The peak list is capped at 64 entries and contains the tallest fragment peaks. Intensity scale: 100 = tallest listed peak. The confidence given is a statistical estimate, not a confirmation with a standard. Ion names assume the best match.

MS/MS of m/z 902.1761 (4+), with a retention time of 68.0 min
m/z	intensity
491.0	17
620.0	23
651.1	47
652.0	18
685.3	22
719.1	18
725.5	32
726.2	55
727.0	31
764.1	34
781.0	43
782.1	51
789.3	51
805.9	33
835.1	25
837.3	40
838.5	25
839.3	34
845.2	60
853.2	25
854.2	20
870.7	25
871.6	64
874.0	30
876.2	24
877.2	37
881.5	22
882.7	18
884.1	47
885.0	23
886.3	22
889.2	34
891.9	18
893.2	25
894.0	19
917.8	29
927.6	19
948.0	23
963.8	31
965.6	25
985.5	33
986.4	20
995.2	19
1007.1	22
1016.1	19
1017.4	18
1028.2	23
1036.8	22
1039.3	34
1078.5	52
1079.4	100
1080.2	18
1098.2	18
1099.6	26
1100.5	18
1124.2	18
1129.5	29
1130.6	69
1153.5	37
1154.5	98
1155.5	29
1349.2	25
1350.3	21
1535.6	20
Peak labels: 491.0 y4, 651.1 y5 +C[+57.0215], 1036.8 y18^2+, 1129.5 y20^2+ +GK, 1153.5 y31^3+, 965.6 b18^2+, 1078.5 b20^2+ +PE, 652.0 y5 isotope
Suggested sequence: FLDNSLSEMAQIGKPNPSPEPQETC[+57.0215]AIC[+57.0215]C[+57.0215]LAK [strong]
Modified residues: carbamidomethylation on C25, carbamidomethylation on C28 and carbamidomethylation on C29
Precursor mass error: +2.3 ppm
Order taken from the database: L2-I12, G13-K14, P15-S18, P19-E20, P21-I27, C29-K32

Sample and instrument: Proteolysis: trypsin. Acquired with CID fragmentation. MS2 resolution: low (0.5 m/z tolerance).